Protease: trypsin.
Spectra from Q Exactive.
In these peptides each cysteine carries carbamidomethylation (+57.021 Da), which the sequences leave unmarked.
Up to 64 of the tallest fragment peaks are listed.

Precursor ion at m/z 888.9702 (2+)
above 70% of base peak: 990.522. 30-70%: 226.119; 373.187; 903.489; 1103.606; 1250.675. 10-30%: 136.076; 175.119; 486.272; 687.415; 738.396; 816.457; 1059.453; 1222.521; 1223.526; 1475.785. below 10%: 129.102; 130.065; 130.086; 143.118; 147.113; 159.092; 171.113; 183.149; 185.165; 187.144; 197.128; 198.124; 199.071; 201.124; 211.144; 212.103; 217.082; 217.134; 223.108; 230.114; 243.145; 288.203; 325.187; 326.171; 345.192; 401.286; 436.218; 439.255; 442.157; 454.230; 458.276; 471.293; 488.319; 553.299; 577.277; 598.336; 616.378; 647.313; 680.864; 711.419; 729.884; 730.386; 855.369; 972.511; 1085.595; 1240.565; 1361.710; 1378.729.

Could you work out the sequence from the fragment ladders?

Since the precursor at m/z 888.9702 has charge 2+, its neutral mass is 1775.926 Da.

y series, read from the C-terminus, starting from water plus a proton (19.018):
y1 175.119: +156.101 = R
y2 288.203: +113.084 = L/I
y3 401.286: +113.083 = L/I
y4 488.319: +87.033 = S
y5 616.378: +128.059 = Q
y6 687.415: +71.037 = A
y7 816.457: +129.042 = E
y8 903.489: +87.032 = S
y9 990.522: +87.033 = S
y10 1103.606: +113.084 = L/I
y11 1250.675: +147.069 = F
y12 1378.729: +128.054 = Q
y13 1475.785: +97.056 = P
Remainder from the last y ion to MH+: 301.15 = an unassigned stretch

These steps get as far as [301.15]PQFLSSEAQSLLR, leaving the gaps open. L = Leu or Ile.

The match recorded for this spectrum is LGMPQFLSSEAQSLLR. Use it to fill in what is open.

301.15 Da is LGM, whose residues add up to 301.146.
The whole peptide comes to 1775.924 Da, against 1775.926 measured.

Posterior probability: 99%
Ions assigned: 175.12 = y1 | 288.20 = y2 | 401.29 = y3 | 488.32 = y4 | 616.38 = y5 | 687.42 = y6 | 816.46 = y7 | 903.49 = y8 | 990.52 = y9 | 1103.61 = y10 | 1250.68 = y11 | 1378.73 = y12 | 1475.79 = y13 | 738.40 = y13 2+ | 171.11 = b2 | 471.29 = y4-NH3 | 972.51 = y9-H2O | 1085.60 = y10-H2O | 1361.71 = y12-NH3 | 680.86 = y12-H2O 2+ | 729.88 = y13-NH3 2+ | 143.12 = a2 | 198.12 = int(PQ-CO) | 199.07 = int(SE-H2O) | 201.12 = int(LS) | 217.08 = int(SE) | 226.12 = int(PQ) | 373.19 = int(PQF) | 486.27 = int(PQFL) | 730.39 = y13-NH3 2+ iso1